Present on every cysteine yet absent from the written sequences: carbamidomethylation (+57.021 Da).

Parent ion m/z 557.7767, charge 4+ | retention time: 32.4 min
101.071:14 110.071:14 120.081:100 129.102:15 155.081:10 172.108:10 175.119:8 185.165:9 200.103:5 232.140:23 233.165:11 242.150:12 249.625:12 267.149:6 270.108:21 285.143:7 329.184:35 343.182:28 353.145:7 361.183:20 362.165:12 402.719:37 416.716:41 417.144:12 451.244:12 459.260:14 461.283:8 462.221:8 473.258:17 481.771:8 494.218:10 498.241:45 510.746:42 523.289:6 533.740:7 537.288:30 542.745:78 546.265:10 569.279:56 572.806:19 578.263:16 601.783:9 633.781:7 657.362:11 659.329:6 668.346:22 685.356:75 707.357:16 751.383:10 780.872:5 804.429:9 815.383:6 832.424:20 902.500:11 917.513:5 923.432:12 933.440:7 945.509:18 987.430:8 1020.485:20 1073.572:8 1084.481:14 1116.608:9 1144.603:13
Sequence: FFRPHFLQAPGDM[+15.9949]VAHEGR (0.99)
Modified residues: oxidation on M13 | Error: +1.4 ppm | Intensity explained: 84% | Bond coverage: 14 of 18 | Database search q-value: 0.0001 | Protein: Myopalladin (MYPN, Q86TC9) | Residues: 1070-1088 | Organism: Homo sapiens | Neutral mass: 2227.078 Da | Order not fixed by the main ion series: F1-R3, P4-H5, G11-D12
Peak assignments: 101.071 imm. Q, 110.071 imm. H, 120.081 imm. F, 155.081 internal PG, 172.108 internal QA-28, 175.119 y1, 200.103 internal QA, 232.140 y2, 242.150 internal LQ, 249.625 y4^2+, 267.149 a2, 270.108 internal PGD, 285.143 y5^2+, 343.182 b5^2+, 361.183 y3, 362.165 y10^3+, 416.716 b6^2+, 417.144 internal PGDM[+15.9949], 451.244 b3, 462.221 y9-64^2+, 473.258 b7^2+, 494.218 y9^2+, 498.241 y4, 510.746 y10-64^2+, 533.740 y10-18^2+, 537.288 b8^2+, 542.745 y10^2+, 546.265 y11-64^2+, 569.279 y5, 572.806 b9^2+, 578.263 y11^2+, 633.781 y12-17^2+, 657.362 a5, 668.346 y6, 685.356 b5, 707.357 b12^2+, 751.383 y7-64, 780.872 b13^2+, 804.429 a6, 815.383 y7, 832.424 b6, 917.513 a7, 923.432 y9-64, 945.509 b7, 987.430 y9, 1020.485 y10-64, 1073.572 b8, 1084.481 y10, 1116.608 a9, 1144.603 b9

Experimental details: Organism of origin: Homo sapiens. Sample conditions: material: right atrium biopsy; clinical group: mitral valve regurgitation; fraction: 6. Digestion protease: trypsin. Precursors were fragmented using HCD; instrument: Q Exactive.